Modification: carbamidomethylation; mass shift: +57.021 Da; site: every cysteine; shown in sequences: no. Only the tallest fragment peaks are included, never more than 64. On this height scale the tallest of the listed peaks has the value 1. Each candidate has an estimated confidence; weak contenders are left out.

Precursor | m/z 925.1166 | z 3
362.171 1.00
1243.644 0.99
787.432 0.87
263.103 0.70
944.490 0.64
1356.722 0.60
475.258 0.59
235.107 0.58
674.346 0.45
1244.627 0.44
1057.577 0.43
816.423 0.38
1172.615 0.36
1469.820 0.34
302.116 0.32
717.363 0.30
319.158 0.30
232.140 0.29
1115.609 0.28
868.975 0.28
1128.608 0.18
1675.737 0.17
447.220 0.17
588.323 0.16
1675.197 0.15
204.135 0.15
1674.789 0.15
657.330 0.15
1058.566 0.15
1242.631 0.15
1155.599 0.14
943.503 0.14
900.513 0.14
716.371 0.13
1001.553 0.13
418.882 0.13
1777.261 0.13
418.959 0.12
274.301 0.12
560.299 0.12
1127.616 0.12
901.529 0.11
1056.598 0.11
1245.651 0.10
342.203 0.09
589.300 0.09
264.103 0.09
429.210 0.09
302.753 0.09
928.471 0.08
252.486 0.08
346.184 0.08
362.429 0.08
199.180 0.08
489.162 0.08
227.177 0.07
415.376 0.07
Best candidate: TSMLTFFNQTSDDLGNTILNLQDGK - 0.90
Modified residues: none
Elemental formula: C119H189N31O43S
Calculated monoisotopic mass: 2772.3276 Da
Bonds covered: 10 of 24
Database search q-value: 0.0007
Protein match: Ryanodine receptor (RyR, Q24498)
Organism: Drosophila melanogaster
Precursor neutral mass: 2772.328 Da
Order taken from the database: T1-L14, G24-K25
Explained peaks: 204.135: y2 | 302.116: b3-H2O | 319.158: y3 | 429.210: y4-H2O | 447.220: y4 | 560.299: y5 | 657.330: y6-NH3 | 674.346: y6 | 787.432: y7 | 900.513: y8 | 1001.553: y9 | 1115.609: y10 | 1155.599: y11-NH3 | 1172.615: y11

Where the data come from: The sample under study is from Drosophila melanogaster. Experimental condition: material: flight muscle. Protease used: trypsin. MS2 spectra: HCD, acquired on Q Exactive HF.